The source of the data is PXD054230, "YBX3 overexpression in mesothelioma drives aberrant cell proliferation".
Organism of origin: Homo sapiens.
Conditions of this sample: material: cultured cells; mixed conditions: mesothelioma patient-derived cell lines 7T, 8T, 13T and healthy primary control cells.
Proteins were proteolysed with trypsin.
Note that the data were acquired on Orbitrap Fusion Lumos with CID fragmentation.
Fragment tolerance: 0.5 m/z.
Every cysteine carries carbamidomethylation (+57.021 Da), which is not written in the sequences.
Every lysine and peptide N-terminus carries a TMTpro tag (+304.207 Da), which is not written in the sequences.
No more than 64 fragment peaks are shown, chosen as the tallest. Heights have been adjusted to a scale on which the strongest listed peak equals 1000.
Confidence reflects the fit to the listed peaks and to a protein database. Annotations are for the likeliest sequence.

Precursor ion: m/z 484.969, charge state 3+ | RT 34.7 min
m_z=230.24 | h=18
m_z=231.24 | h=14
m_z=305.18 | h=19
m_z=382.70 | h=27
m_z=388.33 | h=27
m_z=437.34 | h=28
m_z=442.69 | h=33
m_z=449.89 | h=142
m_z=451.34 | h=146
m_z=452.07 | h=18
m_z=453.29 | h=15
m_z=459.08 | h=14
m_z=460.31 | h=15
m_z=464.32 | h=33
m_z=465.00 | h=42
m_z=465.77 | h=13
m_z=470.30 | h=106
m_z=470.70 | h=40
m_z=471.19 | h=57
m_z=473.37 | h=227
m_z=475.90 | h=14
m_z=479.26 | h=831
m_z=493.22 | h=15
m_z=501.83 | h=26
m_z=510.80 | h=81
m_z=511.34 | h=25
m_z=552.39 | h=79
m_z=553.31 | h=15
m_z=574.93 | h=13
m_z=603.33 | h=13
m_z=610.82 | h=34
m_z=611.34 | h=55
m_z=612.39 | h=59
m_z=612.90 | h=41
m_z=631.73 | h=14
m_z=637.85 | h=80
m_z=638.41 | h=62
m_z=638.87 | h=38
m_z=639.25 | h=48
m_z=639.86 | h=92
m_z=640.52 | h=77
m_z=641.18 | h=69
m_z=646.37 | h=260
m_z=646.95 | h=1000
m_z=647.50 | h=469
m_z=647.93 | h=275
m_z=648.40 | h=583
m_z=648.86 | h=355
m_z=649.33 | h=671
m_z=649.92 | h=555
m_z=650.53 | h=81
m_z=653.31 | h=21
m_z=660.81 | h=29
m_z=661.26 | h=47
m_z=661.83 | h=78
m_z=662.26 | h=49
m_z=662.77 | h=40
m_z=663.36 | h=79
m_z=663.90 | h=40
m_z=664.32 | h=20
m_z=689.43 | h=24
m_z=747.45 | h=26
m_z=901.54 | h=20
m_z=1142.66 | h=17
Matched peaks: 479.26 = precursor-H2O 3+, 451.34 = y1, 552.39 = y2, 382.70 = b4 2+, 747.45 = b4-NH3, 501.83 = b6 2+, 901.54 = b5, 553.31 = y2 13C
Possible peptides:
1) RFVGHTK: 0.90
Modified residues: only the fixed ones; Chemical formula: C54[13C]14H111N15[15N]4O15; Calculated mass: 1451.8858 Da; Explained intensity: 15%; Backbone bonds with an ion: 3 of 6; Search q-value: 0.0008; Protein's organism: Homo sapiens; Observed mass: 1451.885 Da